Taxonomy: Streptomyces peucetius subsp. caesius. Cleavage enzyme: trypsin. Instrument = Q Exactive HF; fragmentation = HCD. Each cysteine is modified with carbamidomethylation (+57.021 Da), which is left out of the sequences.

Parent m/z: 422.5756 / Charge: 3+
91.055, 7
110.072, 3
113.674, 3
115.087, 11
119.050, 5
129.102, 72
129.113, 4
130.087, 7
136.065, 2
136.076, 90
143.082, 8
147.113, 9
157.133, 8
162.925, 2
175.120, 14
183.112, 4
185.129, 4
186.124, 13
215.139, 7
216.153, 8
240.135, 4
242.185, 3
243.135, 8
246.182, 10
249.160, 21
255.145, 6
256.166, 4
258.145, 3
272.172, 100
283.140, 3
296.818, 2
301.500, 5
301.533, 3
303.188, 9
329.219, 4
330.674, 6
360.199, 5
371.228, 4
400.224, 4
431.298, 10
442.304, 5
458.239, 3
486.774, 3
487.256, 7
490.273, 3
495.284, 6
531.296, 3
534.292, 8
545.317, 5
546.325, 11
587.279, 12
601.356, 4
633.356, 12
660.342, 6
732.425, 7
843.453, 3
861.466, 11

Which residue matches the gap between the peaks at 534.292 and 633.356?
Peak-to-peak difference 99.064; matches valine (V), residue mass 99.068.

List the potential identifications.
YLKEVSDGKVK
Reliability: almost certain, 99%
Competing matches: none close

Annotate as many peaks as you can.
129.102 y1-H2O; 130.087 y1-NH3; 136.076 imm Y; 147.113 y1; 216.153 y4²⁺; 246.182 y2; 249.160 a2; 371.228 int(LKE); 431.298 y4; 486.774 y9-NH3²⁺; 495.284 y9²⁺; 534.292 b4; 546.325 y5; 633.356 b5; 732.425 y7; 843.453 y8-H2O; 861.466 y8

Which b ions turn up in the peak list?
b4 and b5.

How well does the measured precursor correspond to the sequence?
By calculation the m/z is 422.5748, which means an error of +1.8 ppm.